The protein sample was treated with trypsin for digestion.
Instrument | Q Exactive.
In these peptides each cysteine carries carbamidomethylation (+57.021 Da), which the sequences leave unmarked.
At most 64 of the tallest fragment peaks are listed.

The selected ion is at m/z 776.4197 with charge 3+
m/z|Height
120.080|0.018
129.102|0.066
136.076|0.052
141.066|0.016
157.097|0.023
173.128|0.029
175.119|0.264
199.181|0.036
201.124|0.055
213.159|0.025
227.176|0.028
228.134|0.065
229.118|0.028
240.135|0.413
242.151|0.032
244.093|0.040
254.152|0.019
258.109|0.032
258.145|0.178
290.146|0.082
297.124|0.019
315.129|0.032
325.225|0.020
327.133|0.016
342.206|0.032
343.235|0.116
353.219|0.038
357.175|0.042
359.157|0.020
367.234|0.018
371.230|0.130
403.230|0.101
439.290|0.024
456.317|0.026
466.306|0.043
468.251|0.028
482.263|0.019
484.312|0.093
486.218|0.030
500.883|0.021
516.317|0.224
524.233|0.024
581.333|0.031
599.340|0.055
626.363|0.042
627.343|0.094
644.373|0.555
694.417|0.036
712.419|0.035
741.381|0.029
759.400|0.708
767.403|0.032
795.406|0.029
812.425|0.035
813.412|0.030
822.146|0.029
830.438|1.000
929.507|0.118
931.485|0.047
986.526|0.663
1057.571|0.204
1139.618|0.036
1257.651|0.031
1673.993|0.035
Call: GTVLLDLQETSLAGVAN[+0.9840]QLLDR
Confidence in the match: 0.99
Other candidates: nothing close
Modifications: deamidation on N17
Molecular formula: C100H171N27O36
Monoisotopic mass: 2326.2380 Da
Share of listed intensity explained: 91%
Bonds covered: 15 of 21
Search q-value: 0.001
Precursor neutral mass: 2326.237 Da
What each peak is:
129.102 → int(GV-CO)
141.066 → b2-H2O+
157.097 → int(GV)
173.128 → int(TV-CO)
175.119 → y1+
199.181 → int(LL-CO)
201.124 → int(TV)
213.159 → int(VL)
227.176 → int(LL)
228.134 → int(AGV)
229.118 → int(LD)
240.135 → b3-H2O+
242.151 → int(LQ)
244.093 → int(N[+0.9840]Q)
258.109 → int(QE)
258.145 → b3+
290.146 → y2+
315.129 → int(AN[+0.9840]Q)
343.235 → a4+
353.219 → b4-H2O+
357.175 → int(DLQ)
359.157 → int(QET)
371.230 → b4+
403.230 → y3+
456.317 → a5+
466.306 → b5-H2O+
484.312 → b5+
486.218 → int(DLQE)
516.317 → y4+
581.333 → b6-H2O+
599.340 → b6+
626.363 → y5-H2O+
627.343 → y5-NH3+
644.373 → y5+
694.417 → b7-H2O+
712.419 → b7+
759.400 → y6+
812.425 → y7-H2O+
813.412 → y7-NH3+
830.438 → y7+
929.507 → y8+
986.526 → y9+
1057.571 → y10+